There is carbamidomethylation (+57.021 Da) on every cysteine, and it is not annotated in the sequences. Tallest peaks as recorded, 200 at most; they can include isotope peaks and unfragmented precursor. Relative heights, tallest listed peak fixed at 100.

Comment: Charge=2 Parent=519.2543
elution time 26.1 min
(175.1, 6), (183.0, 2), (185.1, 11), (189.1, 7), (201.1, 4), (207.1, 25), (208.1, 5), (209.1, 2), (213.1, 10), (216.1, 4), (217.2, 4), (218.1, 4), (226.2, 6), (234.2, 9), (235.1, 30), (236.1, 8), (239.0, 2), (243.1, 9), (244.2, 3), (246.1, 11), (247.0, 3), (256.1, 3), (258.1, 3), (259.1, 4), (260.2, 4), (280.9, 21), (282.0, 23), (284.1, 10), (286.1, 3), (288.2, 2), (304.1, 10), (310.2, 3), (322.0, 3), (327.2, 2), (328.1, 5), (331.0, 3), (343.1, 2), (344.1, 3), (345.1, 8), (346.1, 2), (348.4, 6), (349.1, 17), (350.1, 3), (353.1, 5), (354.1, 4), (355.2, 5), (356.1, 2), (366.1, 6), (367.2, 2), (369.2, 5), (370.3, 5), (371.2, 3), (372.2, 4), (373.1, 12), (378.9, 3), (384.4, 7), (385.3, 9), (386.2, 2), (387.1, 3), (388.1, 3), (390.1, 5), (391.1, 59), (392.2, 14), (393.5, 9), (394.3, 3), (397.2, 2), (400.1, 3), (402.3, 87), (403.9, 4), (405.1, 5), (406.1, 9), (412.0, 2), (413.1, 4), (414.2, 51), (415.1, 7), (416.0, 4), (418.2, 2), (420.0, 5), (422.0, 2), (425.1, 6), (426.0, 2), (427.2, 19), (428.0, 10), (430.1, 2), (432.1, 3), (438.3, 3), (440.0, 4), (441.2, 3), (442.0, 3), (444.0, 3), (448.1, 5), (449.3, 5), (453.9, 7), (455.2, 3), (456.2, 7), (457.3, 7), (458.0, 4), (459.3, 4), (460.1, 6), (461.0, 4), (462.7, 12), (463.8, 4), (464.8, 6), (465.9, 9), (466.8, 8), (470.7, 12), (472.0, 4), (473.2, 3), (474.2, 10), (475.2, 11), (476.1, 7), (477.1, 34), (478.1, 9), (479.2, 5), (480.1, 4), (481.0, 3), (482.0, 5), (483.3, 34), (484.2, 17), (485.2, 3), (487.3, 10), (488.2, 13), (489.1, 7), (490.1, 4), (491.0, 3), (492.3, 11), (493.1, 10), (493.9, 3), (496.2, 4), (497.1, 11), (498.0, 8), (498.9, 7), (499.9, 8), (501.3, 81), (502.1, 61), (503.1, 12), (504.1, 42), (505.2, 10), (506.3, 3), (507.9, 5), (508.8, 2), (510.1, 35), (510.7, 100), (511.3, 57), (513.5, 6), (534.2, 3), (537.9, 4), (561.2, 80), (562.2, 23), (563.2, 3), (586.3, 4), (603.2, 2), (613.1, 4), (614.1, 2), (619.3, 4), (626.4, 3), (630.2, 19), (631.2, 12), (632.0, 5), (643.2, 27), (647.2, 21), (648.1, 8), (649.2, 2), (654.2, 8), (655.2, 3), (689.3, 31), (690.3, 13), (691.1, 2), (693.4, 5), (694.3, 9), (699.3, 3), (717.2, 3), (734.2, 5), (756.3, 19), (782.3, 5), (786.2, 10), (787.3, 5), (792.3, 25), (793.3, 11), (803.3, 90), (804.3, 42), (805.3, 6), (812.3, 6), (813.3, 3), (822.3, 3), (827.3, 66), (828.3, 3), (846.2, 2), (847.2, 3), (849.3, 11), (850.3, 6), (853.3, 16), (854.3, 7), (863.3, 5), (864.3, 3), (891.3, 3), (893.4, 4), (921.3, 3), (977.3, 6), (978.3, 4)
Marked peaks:
mz,ion
175.1,y1 +R
304.1,y2 +E
391.1,y3 +S
504.1,y4 +L
561.2,y5 +G
689.3,y6 +Q
345.1,y6++
803.3,y7 +N
402.3,y7++
235.1,b2 +AY
349.1,b3 +N
477.1,b4 +Q
534.2,b5 +G
647.2,b6 +L
734.2,b7 +S
863.3,b8 +E
373.1,y3-H2O
331.0,b3-H2O
460.1,b4-NH3
630.2,b6-NH3
717.2,b7-NH3
510.1,parent-H2O++
350.1,b3 iso1
392.2,y3 iso1
478.1,b4 iso1
505.2,y4 iso1
562.2,y5 iso1
648.1,b6 iso1
690.3,y6 iso1
804.3,y7 iso1
864.3,b8 iso1
Top candidate: AYNQGLSER - 99%
Mods: none
Calculated monoisotopic mass: 1036.4938 Da
Species: Escherichia coli
Neutral mass: 1036.494 Da
Order not fixed by the main ion series: A1-Y2

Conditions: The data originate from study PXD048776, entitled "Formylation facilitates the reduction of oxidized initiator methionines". The sample under study is from Escherichia coli. Protease for the digest: trypsin. The fragments were produced by CID. Fragment masses are of low resolution, good to about 0.5 m/z.